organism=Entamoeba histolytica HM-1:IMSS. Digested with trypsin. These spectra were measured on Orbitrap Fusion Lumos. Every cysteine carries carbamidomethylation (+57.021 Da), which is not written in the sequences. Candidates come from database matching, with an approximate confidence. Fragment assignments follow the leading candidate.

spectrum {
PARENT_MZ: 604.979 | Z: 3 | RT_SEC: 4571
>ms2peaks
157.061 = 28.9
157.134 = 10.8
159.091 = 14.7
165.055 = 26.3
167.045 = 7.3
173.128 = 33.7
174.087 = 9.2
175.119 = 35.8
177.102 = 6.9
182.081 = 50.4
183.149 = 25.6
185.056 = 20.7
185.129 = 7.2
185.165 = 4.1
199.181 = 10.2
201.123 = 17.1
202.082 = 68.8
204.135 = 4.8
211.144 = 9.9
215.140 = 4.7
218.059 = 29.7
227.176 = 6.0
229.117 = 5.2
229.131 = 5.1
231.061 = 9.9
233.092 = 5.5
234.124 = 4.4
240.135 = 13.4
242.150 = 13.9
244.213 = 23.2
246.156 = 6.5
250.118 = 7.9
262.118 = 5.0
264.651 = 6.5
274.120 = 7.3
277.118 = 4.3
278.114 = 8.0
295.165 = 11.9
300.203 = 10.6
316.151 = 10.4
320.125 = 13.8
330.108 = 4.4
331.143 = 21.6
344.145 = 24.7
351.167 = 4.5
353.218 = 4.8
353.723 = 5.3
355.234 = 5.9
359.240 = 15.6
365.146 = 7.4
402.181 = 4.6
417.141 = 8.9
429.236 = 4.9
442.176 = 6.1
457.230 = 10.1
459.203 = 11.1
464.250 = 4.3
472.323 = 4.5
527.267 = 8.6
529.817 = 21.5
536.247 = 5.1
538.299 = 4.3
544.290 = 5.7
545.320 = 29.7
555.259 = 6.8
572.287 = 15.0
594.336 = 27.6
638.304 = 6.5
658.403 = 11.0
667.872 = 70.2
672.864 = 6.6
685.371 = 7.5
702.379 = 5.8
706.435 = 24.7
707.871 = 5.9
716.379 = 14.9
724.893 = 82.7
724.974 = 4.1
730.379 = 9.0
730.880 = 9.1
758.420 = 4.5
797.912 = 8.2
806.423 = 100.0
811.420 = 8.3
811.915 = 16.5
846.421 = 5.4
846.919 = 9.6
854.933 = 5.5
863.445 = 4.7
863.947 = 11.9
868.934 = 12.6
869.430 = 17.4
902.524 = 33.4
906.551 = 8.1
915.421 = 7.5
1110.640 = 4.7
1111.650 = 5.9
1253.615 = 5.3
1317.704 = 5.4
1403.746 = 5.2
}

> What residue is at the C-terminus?
The residue is arginine (R).

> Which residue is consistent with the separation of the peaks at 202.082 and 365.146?
A gap of 163.064 fits tyrosine (Y), residue mass 163.063.

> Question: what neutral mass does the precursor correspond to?
1811.915 Da, the result of (m/z minus 1.00728) times 3.

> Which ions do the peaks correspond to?
157.134 = internal IA-CO; 159.091 = immonium W; 174.087 = a2; 175.119 = y1; 185.056 = b2-NH3; 185.129 = internal IA; 202.082 = b2; 229.131 = y2-NH3; 234.124 = internal NF-CO; 246.156 = y2; 250.118 = internal NY-CO; 262.118 = internal NF; 264.651 = y4-NH3++; 277.118 = internal FE; 278.114 = internal NY; 359.240 = y3; 365.146 = b3; 529.817 = y8++; 544.290 = internal PFLW; 545.320 = y4; 594.336 = y9++; 658.403 = y5; 667.872 = y10++; 716.379 = y11-NH3++; 724.893 = y11++; 797.912 = y12-NH3++; 806.423 = y12++; 854.933 = y13-NH3++; 863.445 = y13++; 902.524 = y7; 1317.704 = y10-NH3

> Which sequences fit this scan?
#1 SNYNFERPFLWIAR (prob. 99%)